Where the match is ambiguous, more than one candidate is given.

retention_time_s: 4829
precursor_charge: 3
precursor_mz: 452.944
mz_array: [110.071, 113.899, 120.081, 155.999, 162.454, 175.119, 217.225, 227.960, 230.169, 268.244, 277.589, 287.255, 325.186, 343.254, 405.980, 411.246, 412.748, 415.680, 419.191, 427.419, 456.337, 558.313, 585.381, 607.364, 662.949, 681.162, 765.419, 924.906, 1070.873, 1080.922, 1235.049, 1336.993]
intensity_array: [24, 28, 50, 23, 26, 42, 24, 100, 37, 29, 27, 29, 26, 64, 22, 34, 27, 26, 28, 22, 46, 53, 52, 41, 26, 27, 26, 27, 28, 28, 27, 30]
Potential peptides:
* [TMT6plex]-LLETIFVHR [confident, 99%]
Modified residues: a TMT 6/10/11-plex tag on the N-terminus | Chemical formula: C61[13C]4H106N15[15N]O15 | Matched intensity: 36% | Backbone bonds with an ion: 6 of 8 | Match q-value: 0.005 | Protein match: very-long-chain enoyl-CoA reductase (Sc2-RA, B6IDR5) | Species: Drosophila melanogaster | Observed mass: 1355.810 Da | Order not fixed by the main ion series: T4-I5, V7-H8
Peak annotations: 343.254 b1, 558.313 y4, 585.381 b3, 120.081 imm F, 456.337 b2, 175.119 y1, 230.169 whole tag, 411.246 y3, 110.071 imm H

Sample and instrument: The sample originates from Drosophila melanogaster. Experimental condition: material: embryos; time: 18-24 h after egg laying; extract: anti-HA immunoprecipitation; mixed conditions: BRWD3-HA IP and Oregon-R control IP, 3 replicates each. Enzymatic digestion was performed using trypsin. Spectra from Orbitrap Fusion, fragmentation method HCD.